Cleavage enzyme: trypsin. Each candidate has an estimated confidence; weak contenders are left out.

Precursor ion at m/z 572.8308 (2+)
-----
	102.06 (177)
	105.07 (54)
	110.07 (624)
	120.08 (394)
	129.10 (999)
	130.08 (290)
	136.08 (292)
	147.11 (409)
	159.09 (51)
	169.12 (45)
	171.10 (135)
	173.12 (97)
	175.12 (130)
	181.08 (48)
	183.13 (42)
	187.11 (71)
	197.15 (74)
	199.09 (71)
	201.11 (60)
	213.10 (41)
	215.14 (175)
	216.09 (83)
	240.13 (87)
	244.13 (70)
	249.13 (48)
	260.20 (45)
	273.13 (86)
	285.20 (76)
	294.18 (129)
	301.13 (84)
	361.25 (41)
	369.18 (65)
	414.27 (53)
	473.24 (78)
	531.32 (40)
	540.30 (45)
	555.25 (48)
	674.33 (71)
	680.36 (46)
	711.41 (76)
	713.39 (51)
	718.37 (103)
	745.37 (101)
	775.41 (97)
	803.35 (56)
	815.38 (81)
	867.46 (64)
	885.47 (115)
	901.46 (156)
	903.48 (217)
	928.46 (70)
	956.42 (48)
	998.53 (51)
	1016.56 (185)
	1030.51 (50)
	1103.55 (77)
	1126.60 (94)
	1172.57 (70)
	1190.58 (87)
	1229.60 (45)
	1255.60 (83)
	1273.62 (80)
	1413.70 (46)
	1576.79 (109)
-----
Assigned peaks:
260.20	y2
903.48	y8
1016.56	y9
713.39	b6
885.47	b8
129.10	y1-H2O
414.27	y4-H2O
867.46	b8-H2O
Rank 1: KLEDQVATLK
Confidence: 90%
Elemental formula: C50H89N13O17; Calculated monoisotopic mass: 1143.6499 Da; Intensity explained: 22%; Bond coverage: 4 of 9; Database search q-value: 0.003